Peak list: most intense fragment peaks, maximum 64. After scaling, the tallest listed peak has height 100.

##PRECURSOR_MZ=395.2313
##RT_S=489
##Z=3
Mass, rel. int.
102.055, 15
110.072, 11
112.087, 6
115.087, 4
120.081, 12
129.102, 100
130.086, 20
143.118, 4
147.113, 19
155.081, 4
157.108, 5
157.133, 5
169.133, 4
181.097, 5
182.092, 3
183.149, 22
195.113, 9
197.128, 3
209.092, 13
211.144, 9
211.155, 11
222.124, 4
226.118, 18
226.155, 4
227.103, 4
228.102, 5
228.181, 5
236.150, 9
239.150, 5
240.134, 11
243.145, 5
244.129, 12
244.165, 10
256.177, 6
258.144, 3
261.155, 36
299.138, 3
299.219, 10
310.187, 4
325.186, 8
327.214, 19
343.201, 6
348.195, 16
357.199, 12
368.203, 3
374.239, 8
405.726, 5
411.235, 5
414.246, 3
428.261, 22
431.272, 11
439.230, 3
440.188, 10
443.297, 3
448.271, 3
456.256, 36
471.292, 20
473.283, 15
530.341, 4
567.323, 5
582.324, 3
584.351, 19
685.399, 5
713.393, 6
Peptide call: RVAEKEPINK
Conf.: 99%
Modified residues: none
Chemical formula: C51H90N16O16
Theoretical neutral mass: 1182.6721 Da
Precursor error: -0.0 ppm
Intensity explained: 74%
Bonds covered: 8 of 9
Organism: Mus musculus
Neutral mass: 1182.672 Da
Interpreted peaks:
mz,ion
129.102,y1-H2O
456.256,b4
261.155,y2
428.261,a4
183.149,internal PI-CO
471.292,y4
130.086,y1-NH3
147.113,y1
327.214,b3
584.351,b5
348.195,b6-H2O++
102.055,immonium E
209.092,internal EP-H2O
244.129,y2-NH3
120.081,b2-NH3++
357.199,b6++
240.134,internal EK-H2O
299.219,a3
236.150,y4++
211.144,internal PI
325.186,internal PIN
374.239,y3
256.177,b2
713.393,b6
112.087,immonium R-NH3
685.399,a6
228.181,a2
567.323,b5-NH3
405.726,b7++
243.145,y2-H2O
239.150,b2-NH3
310.187,b3-NH3
227.103,internal EP
582.324,y5-H2O
439.230,b4-NH3
258.144,internal EK

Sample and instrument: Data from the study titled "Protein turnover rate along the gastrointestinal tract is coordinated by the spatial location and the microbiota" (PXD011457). Source species: Mus musculus. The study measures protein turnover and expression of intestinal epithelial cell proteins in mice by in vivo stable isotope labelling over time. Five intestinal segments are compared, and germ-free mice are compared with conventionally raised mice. Sample conditions: fraction: SAX fraction pH 11. Enzyme: trypsin. Fragmentation method: HCD.